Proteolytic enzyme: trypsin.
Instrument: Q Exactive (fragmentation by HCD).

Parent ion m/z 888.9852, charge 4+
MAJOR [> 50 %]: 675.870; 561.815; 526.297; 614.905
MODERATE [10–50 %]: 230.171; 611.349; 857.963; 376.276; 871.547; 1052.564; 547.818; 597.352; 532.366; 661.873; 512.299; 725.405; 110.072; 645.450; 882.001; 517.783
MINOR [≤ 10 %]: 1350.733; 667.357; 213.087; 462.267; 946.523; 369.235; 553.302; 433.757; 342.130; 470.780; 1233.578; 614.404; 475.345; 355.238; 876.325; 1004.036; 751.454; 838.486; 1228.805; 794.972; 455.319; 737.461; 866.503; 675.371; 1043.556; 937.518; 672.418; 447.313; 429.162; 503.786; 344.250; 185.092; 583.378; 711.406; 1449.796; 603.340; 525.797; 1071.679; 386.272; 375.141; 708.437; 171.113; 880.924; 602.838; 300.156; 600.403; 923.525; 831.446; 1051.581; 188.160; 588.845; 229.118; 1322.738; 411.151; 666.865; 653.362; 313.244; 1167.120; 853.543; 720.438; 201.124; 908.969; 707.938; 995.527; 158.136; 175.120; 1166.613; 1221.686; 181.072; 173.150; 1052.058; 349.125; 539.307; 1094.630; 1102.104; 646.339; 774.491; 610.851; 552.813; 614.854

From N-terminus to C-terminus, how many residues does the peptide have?
Its length is 27 residues.

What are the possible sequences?
[+229.1629]-RTLHEGQAVEVPDESSSSADK[+229.1629]PELGVK[+229.1629]
ID confidence: 0.99

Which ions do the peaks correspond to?
675.87,b10++
561.82,b8++
526.30,b7++
614.91,y7++
230.17,intact tag
611.35,b9++
376.28,y1+
871.55,y6+
1052.56,y16++
532.37,y3+
725.41,b11++
110.07,immonium H
645.45,y4+
882.00,y13++
517.78,b7-NH3++
1350.73,b10+
667.36,b10-NH3++
213.09,internal PD
462.27,b6++
946.52,y14++
369.24,b4++
553.30,b8-NH3++
433.76,b5++
342.13,internal PDE
475.35,y2+
1004.04,y15++
751.45,y10++
838.49,y12++
1228.81,y7+
794.97,y11++
455.32,internal K[+229.1629]P
737.46,b4+
866.50,b5+
1043.56,y16-H2O++
937.52,y14-H2O++
672.42,y8++
429.16,internal PDES
185.09,internal PD-CO
583.38,b3-NH3+
1449.80,b11+
603.34,b9-NH3++ M+1
386.27,b1+
171.11,internal AV
602.84,b9-NH3++
300.16,internal AVE
600.40,b3+
923.53,b6+
831.45,b13++
1051.58,b7+
229.12,internal VE
1322.74,a10+
666.87,b10-H2O++
1167.12,y18++ M+1
853.54,y6-H2O+
720.44,b4-NH3+
201.12,internal VE-CO
707.94,y9++
995.53,y15-NH3++
1166.61,y18++
1221.69,b9+
1102.10,y17++
774.49,y5+
552.81,b8-H2O++

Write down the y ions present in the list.
y1, y2, y3, y4, y5, y6, y7, y8, y9, y10, y11, y12, y13, y14, y15, y16, y17 and y18.

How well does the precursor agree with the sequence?
m/z calculated: 888.9833. Resulting error: +2.2 ppm.

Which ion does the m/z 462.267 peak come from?
The peak at m/z 462.267 is assigned to b6++, which represents the first 6 residues (RTLHEG), charge 2+.

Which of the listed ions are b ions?
b1, b3, b4, b5, b6, b7, b8, b9, b10, b11 and b13.